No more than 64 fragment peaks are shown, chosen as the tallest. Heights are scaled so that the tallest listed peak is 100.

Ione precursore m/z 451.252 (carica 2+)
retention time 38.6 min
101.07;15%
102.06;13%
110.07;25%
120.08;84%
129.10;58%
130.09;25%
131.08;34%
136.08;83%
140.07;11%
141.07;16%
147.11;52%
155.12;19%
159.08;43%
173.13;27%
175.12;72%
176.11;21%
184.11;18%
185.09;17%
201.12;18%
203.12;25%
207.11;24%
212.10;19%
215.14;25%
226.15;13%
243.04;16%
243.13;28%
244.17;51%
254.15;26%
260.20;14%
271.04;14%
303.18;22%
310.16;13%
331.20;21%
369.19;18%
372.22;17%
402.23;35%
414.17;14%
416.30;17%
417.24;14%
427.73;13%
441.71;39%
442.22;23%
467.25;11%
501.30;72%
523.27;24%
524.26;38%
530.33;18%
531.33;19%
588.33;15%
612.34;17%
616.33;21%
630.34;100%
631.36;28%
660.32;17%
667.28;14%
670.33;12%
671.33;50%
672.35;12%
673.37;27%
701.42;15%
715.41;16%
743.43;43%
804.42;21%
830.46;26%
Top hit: ASLEVASPK 0.99
Mods: none | Calculated monoisotopic mass: 900.4916 Da | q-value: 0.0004 | Precursor neutral mass: 900.489 Da | Specificity: one end was not made by the enzyme | Order not shown by the fragments: none
Assigned peaks: 102.06 Imm-E | 129.10 y1-H2O | 130.09 y1-NH3 | 131.08 a2 | 141.07 b2-H2O | 147.11 y1 | 159.08 b2 | 226.15 y2-H2O | 244.17 y2 | 254.15 b3-H2O | 331.20 y3 | 372.22 y7(2+) | 402.23 y4 | 501.30 y5 | 612.34 y6-H2O | 630.34 y6 | 743.43 y7 | 830.46 y8

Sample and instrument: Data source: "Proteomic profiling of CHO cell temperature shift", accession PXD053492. Species: Cricetulus griseus. Experimental condition: strain: CHO-K1 (monoclonal antibody producing); material: cells; medium: SFM-II; treatment: 37 °C (no shift). The proteins were cleaved with trypsin. Acquired on Orbitrap Eclipse with HCD.